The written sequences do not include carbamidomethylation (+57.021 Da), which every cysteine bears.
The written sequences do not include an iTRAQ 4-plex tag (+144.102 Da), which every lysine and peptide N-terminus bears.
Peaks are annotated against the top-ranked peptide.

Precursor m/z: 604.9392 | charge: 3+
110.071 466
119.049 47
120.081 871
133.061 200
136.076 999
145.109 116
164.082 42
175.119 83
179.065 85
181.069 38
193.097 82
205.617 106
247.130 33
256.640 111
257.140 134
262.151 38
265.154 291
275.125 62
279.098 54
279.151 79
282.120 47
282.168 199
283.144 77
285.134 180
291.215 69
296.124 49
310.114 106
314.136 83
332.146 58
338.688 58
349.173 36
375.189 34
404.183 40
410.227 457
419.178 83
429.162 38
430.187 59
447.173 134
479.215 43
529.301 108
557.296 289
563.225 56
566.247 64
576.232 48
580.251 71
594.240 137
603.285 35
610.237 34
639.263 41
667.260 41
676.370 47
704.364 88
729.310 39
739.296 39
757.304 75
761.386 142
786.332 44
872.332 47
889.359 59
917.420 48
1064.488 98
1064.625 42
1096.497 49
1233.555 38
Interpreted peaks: 133.061 y1, 296.124 y2, 580.251 y4, 889.359 y7, 282.168 b1, 410.227 b2, 205.617 b2^2, 557.296 b3, 279.151 b3^2, 704.364 b4, 761.386 b5, 1096.497 b8, 1233.555 b9, 279.098 y2-17, 563.225 y4-17, 757.304 y6-17, 872.332 y7-17, 529.301 a3, 676.370 a4, 247.130 int. HH-28, 257.140 int. HF-28, 275.125 int. HH, 285.134 int. HF, 310.114 int. N(deam)GH, 332.146 int. GHH, 447.173 int. N(deam)GHH, 479.215 int. GHHF, 110.071 H immonium, 120.081 F immonium, 136.076 Y immonium, 145.109 cleaved tag
Likeliest peptide: HQFFGYN(deam)GHHFYN, probability 98%
Mods: deamidation on N7
Molecular formula: C84[13C]3H105N22[15N]O21
Error: +1.7 ppm
Protein match: Sperm-associated microtubule inner protein 4 (Spmip4, Q9D5Y0)
Residues: 576-588
Organism: Mus musculus
Precursor neutral mass: 1811.796 Da
Order not shown by the fragments: N7-G8, H10-F11

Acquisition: The sample was obtained from Mus musculus. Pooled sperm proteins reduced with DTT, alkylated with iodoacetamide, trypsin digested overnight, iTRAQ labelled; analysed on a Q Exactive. Recorded for this sample: material: sperm; itraq mix: Cmtm4 knockout and wild type. Digested with trypsin. The peptides were measured on Q Exactive.